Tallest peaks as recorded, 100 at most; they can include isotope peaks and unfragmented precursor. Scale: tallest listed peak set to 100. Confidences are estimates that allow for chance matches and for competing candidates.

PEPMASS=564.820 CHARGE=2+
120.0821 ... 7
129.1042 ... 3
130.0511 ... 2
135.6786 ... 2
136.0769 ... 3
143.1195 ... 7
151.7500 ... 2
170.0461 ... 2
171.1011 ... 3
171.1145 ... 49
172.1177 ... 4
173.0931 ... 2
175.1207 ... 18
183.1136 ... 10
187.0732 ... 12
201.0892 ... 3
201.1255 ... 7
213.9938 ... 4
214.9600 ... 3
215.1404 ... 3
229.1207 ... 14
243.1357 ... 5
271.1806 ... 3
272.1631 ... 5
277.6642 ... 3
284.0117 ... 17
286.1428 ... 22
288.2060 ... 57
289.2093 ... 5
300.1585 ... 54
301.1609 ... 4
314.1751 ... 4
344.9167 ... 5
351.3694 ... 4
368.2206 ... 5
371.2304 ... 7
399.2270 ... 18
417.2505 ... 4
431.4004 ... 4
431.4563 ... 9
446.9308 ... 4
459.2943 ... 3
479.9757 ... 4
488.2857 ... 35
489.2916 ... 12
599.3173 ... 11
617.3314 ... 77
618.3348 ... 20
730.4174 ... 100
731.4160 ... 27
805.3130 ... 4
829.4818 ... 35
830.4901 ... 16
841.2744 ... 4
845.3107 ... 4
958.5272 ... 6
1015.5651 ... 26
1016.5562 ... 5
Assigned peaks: 730.42 [y6], 617.33 [y5], 288.21 [y2], 300.16 [b3], 171.11 [b2], 488.29 [y4], 829.48 [y7], 731.42 [y6 iso1], 286.14 [int GEV], 618.33 [y5 iso1], 399.23 [b4], 175.12 [y1], 830.49 [y7 iso1], 229.12 [int EV], 187.07 [int GE], 489.29 [y4 iso1], 599.32 [y5-H2O], 371.23 [a4], 143.12 [a2], 201.13 [int EV-CO], 958.53 [y8], 272.16 [a3], 243.14 [int IE], 289.21 [y2 iso1], 314.18 [int IEA], 301.16 [b3 iso1], 172.12 [b2 iso1], 417.25 [y3], 201.09 [int EA], 271.18 [y2-NH3], 215.14 [int IE-CO], 173.09 [int EA-CO]
Sequences that fit: {"LGEVIEAELR": "confident"}
Mods: none
Matched intensity: 82%
Source protein: Phenylalanine--tRNA ligase alpha subunit (FARSA, Q9Y285)
Protein positions: 47-56
Observed mass: 1127.625 Da

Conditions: Material from Homo sapiens was analysed. Fragmentation was done with HCD.